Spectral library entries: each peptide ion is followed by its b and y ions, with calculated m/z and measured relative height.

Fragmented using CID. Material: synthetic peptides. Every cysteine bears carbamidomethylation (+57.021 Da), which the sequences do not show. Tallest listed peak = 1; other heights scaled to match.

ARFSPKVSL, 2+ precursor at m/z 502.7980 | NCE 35
-----
    (219.134 0.19) (y2)
    (228.146 0.02) (b2)
    (231.627 0.06) (b4^2)
    (280.153 0.01) (b5^2)
    (318.202 0.06) (y3)
    (344.200 0.11) (b6^2)
    (375.214 0.01) (b3)
    (393.735 1.00) (b7^2)
    (437.251 0.48) (b8^2)
    (446.297 0.32) (y4)
    (462.246 0.19) (b4)
    (543.350 0.04) (y5)
    (559.299 0.03) (b5)
    (687.394 0.49) (b6)
    (777.451 0.03) (y7)
    (786.462 0.29) (b7)
    (873.494 0.02) (b8)
-----

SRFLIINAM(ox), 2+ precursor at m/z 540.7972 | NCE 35
-----
    (166.053 0.14) (y1)
    (237.090 0.21) (y2)
    (244.140 0.03) (b2)
    (351.133 0.49) (y3)
    (391.209 0.02) (b3)
    (458.274 0.05) (b8^2)
    (464.217 0.68) (y4)
    (504.293 0.26) (b4)
    (577.301 0.17) (y5)
    (617.377 1.00) (b5)
    (690.385 0.02) (y6)
    (730.461 0.89) (b6)
    (837.454 0.06) (y7)
    (844.504 0.29) (b7)
    (915.541 0.34) (b8)
-----

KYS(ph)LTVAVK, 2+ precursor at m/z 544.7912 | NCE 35
-----
    (246.181 0.31) (y2)
    (259.171 0.06) (y5^2)
    (286.628 0.02) (b4^2)
    (292.166 0.76) (b2)
    (317.218 0.55) (y3)
    (399.212 0.02) (y7^2)
    (416.287 0.28) (y4)
    (422.204 0.06) (b7^2)
    (459.164 0.08) (b3)
    (471.738 0.02) (b8^2)
    (480.744 0.09) (y8^2)
    (517.334 0.63) (y5)
    (630.419 1.00) (y6)
    (673.296 0.05) (b5)
    (772.364 0.19) (b6)
    (797.417 0.61) (y7)
    (843.401 0.38) (b7)
    (942.470 0.58) (b8)
    (960.480 0.44) (y8)
-----